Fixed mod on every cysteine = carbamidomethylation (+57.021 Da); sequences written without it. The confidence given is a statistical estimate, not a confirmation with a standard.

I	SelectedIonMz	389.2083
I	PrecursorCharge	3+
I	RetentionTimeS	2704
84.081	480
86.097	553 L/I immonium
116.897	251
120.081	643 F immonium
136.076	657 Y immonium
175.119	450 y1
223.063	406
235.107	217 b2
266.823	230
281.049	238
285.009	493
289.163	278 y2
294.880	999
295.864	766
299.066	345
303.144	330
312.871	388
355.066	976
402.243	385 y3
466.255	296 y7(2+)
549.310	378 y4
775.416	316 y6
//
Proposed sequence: AYRPEFINR - confident
Chemical formula: C53H80N16O14
Calculated monoisotopic mass: 1164.6040 Da
Error: -0.8 ppm
Bonds covered: 6 of 8
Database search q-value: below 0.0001
Protein match: ATP-dependent Clp protease, ATP-binding subunit (SP_2194, A0A0H2USJ7)
Protein positions: 700-708
Order not shown by the fragments: A1-Y2, P4-E5

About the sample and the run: Sample species: Streptococcus pneumoniae TIGR4. The study checks for ribosomal protein bL27 and its N-terminal processing in purified 70S ribosomes of Streptococcus pneumoniae. Ribosomes from wild-type TIGR4 are compared with those from a TIGR4 mutant lacking the Prp protease, one run each. Recorded for this sample: strain: TIGR4; material: purified 70S ribosome; genotype: wild type; extract: in-gel trypsin digest, three gel slices. Proteolysis: trypsin. Run on Q Exactive HF.